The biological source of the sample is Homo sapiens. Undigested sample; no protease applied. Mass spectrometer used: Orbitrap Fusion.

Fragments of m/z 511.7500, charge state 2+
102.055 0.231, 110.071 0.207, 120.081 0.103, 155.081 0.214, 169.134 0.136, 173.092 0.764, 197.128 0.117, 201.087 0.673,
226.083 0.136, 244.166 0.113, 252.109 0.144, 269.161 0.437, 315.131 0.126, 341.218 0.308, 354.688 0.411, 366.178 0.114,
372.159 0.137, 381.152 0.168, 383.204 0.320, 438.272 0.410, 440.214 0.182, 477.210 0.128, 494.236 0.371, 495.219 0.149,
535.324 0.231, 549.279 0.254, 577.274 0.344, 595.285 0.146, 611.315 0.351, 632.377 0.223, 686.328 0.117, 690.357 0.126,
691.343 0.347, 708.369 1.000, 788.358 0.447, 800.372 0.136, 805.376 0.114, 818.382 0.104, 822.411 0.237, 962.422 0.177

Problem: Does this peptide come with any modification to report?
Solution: No, none.

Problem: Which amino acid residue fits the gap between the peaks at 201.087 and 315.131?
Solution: Gap 114.044: asparagine (N), residue mass 114.043.

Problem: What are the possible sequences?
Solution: AENPVENHI 0.99

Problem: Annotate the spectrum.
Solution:
  102.055 Imm-E
  110.071 Imm-H
  169.134 int. PV-CO
  173.092 a(2)
  197.128 int. PV
  201.087 b(2)
  252.109 int. NH
  269.161 y(2)
  315.131 b(3)
  354.688 y(6)++
  366.178 y(3)-NH3
  381.152 int. ENH
  383.204 y(3)
  440.214 int. ENPV
  494.236 y(4)-H2O
  495.219 y(4)-NH3
  577.274 int. PVENH
  611.315 y(5)
  690.357 y(6)-H2O
  691.343 y(6)-NH3
  708.369 y(6)
  822.411 y(7)

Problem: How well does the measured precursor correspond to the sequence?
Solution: The computed m/z is 511.7487; the error is therefore +2.5 ppm.

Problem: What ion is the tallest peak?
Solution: The annotation at m/z 708.369 is y(6), which stands for the last 6 residues (PVENHI), charge 1+.

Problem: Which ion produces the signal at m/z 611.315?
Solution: For m/z 611.315, the assignment is y(5): the last 5 residues (VENHI), charge 1+.

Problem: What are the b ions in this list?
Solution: b2 and b3.